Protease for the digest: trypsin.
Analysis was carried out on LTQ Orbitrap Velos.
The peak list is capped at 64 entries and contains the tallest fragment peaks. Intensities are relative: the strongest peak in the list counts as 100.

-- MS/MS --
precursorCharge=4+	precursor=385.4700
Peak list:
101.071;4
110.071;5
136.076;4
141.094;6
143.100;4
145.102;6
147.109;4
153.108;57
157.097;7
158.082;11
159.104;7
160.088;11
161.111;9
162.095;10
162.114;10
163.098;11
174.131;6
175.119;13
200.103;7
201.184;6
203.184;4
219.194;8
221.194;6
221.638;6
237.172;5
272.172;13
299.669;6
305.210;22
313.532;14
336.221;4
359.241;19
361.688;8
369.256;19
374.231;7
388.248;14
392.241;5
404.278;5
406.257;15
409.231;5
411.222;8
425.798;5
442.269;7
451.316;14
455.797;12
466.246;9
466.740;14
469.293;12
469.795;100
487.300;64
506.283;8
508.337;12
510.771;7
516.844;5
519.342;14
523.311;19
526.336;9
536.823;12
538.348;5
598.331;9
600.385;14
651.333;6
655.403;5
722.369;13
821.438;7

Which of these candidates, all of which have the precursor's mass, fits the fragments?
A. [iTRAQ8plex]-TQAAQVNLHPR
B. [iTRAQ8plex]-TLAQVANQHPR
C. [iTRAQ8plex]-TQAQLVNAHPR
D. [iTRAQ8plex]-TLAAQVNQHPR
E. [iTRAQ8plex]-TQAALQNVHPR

Candidate B. Ion types: b and y; matched: 4 for A, 11 for B, 4 for C, 7 for D and 4 for E.

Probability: 0.99
Fragment ions: 175.119 y1 | 272.172 y2 | 409.231 y3 | 651.333 y5 | 722.369 y6 | 361.688 y6 2+ | 821.438 y7 | 411.222 y7 2+ | 510.771 y9 2+ | 406.257 b1 | 519.342 b2 | 466.740 y8-NH3 2+ | 101.071 immonium Q | 110.071 immonium H | 305.210 intact tag